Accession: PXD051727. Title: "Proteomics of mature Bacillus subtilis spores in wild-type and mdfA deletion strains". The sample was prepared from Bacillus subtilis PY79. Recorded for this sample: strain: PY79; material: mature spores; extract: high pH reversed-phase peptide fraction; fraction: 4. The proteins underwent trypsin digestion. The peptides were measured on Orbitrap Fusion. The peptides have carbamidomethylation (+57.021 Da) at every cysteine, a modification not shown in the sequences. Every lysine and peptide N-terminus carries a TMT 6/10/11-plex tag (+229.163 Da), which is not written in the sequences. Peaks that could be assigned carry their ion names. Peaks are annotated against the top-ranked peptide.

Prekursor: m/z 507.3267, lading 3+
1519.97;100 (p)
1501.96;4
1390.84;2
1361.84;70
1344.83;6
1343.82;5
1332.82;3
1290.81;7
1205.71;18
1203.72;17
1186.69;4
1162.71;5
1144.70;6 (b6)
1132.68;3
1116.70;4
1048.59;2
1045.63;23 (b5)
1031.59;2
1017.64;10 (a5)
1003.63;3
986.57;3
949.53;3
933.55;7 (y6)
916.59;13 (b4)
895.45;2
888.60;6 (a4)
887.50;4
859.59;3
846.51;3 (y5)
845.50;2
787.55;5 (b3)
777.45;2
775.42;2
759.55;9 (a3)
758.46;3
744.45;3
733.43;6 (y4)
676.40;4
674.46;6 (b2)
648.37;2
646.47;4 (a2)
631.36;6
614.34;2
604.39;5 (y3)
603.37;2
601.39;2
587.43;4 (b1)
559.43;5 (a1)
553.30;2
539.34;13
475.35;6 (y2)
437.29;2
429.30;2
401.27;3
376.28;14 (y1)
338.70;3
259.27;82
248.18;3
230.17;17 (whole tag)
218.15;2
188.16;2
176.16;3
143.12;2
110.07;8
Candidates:
1. KSLEEVK (prob. 99%)
Modifications: only the fixed ones | Calculated mass: 1518.9590 Da | Error: -0.5 ppm | Explained intensity: 44% | Backbone bonds with an ion: 6 of 6 | Protein match: DNA-directed RNA polymerase subunit alpha (rpoA, P20429) | Precursor neutral mass: 1518.958 Da